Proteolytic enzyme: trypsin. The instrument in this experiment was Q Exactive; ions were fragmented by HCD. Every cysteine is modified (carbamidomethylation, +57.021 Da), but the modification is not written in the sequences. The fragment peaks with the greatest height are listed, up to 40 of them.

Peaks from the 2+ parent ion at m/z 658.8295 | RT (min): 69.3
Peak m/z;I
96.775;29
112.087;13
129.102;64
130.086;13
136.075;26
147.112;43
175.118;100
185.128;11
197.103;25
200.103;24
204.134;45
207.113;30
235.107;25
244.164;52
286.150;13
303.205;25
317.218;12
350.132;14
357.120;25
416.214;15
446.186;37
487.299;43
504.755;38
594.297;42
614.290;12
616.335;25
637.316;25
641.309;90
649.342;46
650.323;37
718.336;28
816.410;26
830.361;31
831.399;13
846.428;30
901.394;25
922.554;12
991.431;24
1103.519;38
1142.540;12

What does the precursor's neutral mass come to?
1315.644 Da = 2 × (m/z − 1.00728).

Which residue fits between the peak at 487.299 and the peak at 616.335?
The spacing of 129.036 matches glutamate (E), whose residue mass is 129.043.

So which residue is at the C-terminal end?
R, that is, arginine.

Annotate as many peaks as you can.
{"Imm-R-NH3": 112.087, "y_1": 175.118, "b_2-NH3": 197.103, "y_2-NH3": 286.150, "y_4": 487.299, "y_5": 616.335, "parent-NH3++": 650.323, "y_7": 816.410, "b_8": 830.361, "b_9": 901.394, "y_10": 1103.519, "b_11": 1142.540}

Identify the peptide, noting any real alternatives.
GRGTEAEEAIQR
Confidence in the match: very strong, 99%
Not ruled out: -

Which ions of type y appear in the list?
y1, y4, y5, y7 and y10.

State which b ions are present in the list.
b8, b9 and b11.

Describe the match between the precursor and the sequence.
A theoretical m/z of 658.8313 puts the error at -2.7 ppm.

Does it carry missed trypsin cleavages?
1 missed: after R2.